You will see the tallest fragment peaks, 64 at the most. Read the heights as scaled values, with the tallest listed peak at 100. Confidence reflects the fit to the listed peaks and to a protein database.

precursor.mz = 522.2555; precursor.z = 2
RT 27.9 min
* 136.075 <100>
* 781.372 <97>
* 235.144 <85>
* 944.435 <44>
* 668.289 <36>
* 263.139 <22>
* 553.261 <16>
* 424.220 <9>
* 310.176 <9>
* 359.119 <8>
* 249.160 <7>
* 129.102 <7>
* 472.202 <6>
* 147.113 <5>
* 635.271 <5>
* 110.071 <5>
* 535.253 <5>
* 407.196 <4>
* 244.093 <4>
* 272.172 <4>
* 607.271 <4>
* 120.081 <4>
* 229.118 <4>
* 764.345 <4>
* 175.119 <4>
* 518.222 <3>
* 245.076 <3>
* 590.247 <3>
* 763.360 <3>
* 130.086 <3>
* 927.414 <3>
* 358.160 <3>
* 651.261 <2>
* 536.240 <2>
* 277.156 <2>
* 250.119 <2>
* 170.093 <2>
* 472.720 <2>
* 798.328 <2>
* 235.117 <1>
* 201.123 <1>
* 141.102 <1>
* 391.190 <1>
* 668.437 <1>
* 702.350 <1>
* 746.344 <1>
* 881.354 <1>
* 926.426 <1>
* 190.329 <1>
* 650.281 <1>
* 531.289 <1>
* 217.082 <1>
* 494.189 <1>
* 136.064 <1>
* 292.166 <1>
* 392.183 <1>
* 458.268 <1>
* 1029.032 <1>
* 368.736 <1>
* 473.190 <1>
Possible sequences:
#1 VYLDENYK	99%
Modified residues: none; Share of listed intensity explained: 90%; Backbone bonds with an ion: 7 of 7; Observed mass: 1042.496 Da; Order taken from the database: none
Fragment matches: y1 = 147.11 | y2 = 310.18 | y3 = 424.22 | y4 = 553.26 | y5 = 668.29 | y6 = 781.37 | y6++ = 391.19 | y7 = 944.44 | y7++ = 472.72 | b2 = 263.14 | y1-H2O = 129.10 | y1-NH3 = 130.09 | y2-H2O = 292.17 | y3-NH3 = 407.20 | y4-H2O = 535.25 | y4-NH3 = 536.24 | y5-H2O = 650.28 | y5-NH3 = 651.26 | y6-H2O = 763.36 | y6-NH3 = 764.35 | y7-H2O = 926.43 | y7-NH3 = 927.41 | a2 = 235.14 | internal LD-CO = 201.12 | internal DE-CO = 217.08 | internal LD = 229.12 | internal EN = 244.09 | internal DE = 245.08 | internal YL-CO = 249.16 | internal YL = 277.16 | internal LDE = 358.16 | internal DEN = 359.12 | internal YLD = 392.18 | internal LDEN = 472.20 | imm Y = 136.08

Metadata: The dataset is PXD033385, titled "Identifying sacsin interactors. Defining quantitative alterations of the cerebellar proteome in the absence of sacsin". Species in the dataset: Homo sapiens and Mus musculus. The sample: strain: C57BL/6; material: cerebellum; genotype: Sacs knockout; extract: whole tissue lysate (8 M urea); method: Orbitrap Exploris 480. Proteolysis: trypsin. MS2 fragmentation method: HCD.